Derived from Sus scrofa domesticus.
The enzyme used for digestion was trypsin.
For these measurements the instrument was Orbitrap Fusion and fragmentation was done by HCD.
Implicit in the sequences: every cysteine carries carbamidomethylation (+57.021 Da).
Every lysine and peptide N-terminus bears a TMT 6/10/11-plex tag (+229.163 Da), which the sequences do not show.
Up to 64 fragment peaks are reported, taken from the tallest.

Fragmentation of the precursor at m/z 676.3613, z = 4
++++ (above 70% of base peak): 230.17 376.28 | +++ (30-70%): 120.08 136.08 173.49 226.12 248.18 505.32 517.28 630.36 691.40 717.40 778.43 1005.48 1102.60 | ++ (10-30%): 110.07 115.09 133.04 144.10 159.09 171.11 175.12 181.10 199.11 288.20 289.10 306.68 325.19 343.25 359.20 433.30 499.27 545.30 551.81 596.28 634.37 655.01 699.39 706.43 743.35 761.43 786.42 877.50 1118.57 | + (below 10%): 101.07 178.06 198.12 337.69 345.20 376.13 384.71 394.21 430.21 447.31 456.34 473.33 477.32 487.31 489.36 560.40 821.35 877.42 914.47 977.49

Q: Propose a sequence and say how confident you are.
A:
- DATLSCQIIGNPTPQVSWEK [high, 99%]

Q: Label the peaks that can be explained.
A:
ion	m/z
y1	376.28
y2	505.32
y3	691.40
y4	778.43
y5	877.50
y7	1102.60
y7(2+)	551.81
b1	345.20
b3	517.28
b4	630.36
b5	717.40
b6	877.42
b7	1005.48
b8	1118.57
y2-H2O	487.31
y3-NH3(2+)	337.69
b3-H2O	499.27
b5-H2O	699.39
a7	977.49
int(IG)	171.11
int(PT-H2O)	181.10
int(PQ-CO)	198.12
int(PT)	199.11
int(PQ)	226.12
int(CQ)	289.10
int(PQV)	325.19
int(SCQ)	376.13
imm. Q	101.07
imm. C(cam)	133.04
imm. W	159.09
cleaved tag	230.17